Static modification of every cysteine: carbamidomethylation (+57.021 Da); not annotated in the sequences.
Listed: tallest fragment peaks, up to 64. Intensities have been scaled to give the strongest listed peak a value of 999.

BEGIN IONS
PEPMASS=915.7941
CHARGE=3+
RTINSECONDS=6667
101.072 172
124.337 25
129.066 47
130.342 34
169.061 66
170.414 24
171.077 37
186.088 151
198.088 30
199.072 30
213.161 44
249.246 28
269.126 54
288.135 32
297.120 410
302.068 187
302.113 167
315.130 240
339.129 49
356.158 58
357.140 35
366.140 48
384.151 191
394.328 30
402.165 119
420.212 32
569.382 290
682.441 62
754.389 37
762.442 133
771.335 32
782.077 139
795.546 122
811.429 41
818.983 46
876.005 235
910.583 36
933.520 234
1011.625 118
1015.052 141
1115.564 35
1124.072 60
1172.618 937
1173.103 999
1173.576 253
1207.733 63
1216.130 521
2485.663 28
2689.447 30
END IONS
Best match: EGQSPW(diox)YDNLCRPVTDLLPLIAR 0.90
Modifications: dioxidation on W6; Precursor error: +0.5 ppm; Intensity explained: 62%; Backbone bonds with an ion: 13 of 22; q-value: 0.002; Measured neutral mass: 2744.360 Da
Marked peaks:
- immonium Q, 101.072
- b2-H2O, 169.061
- internal GQ, 186.088
- b3-H2O, 297.120
- b3, 315.130
- b4-H2O, 384.151
- b4, 402.165
- y5, 569.382
- y13 2+, 762.442
- y7, 795.546
- y14 2+, 818.983
- y15 2+, 876.005
- y8, 910.583
- y16 2+, 933.520
- y9, 1011.625
- y17 2+, 1015.052
- y18-NH3 2+, 1115.564
- y18 2+, 1124.072
- y19 2+, 1172.618
- y11, 1207.733
- y20 2+, 1216.130

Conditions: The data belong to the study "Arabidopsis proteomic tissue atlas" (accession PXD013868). The sample originates from Arabidopsis thaliana. Recorded for this sample: strain: Columbia-0; genotype: wild type. The proteins were cleaved with trypsin. The instrument in this experiment was Q Exactive HF; ions were fragmented by HCD.